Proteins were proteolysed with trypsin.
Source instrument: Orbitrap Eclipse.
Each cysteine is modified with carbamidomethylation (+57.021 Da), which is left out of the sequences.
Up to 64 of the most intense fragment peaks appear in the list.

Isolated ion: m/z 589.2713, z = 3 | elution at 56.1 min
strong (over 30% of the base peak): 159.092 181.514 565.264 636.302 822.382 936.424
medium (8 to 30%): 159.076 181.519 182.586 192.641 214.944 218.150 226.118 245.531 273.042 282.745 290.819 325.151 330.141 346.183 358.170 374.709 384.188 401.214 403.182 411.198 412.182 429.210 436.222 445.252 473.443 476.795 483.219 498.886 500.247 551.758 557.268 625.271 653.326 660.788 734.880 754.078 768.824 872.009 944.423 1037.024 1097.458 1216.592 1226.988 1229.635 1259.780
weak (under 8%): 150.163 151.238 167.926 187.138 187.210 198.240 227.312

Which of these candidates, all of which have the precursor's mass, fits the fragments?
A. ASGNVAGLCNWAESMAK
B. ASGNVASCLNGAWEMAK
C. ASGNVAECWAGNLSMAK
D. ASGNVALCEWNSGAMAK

Chosen: A (ASGNVAGLCNWAESMAK). b and y ions matched: 12 for A, 5 for B, 6 for C and 5 for D.

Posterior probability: 99%
Explained peaks: y6 (636.30), y8 (936.42), y5 (565.26), imm. W (159.09), y7 (822.38), y4 (436.22), b10 (944.42), b8-NH3 (653.33), y2 (218.15), y7-NH3²⁺ (403.18), b5 (429.21), b7 (557.27), y12-NH3²⁺ (660.79), a5 (401.21), b4 (330.14), b6 (500.25), b6-NH3 (483.22), y11-NH3²⁺ (625.27), int(SGNV) (358.17), b5-NH3 (412.18), b5-H2O (411.20), b2 (159.08)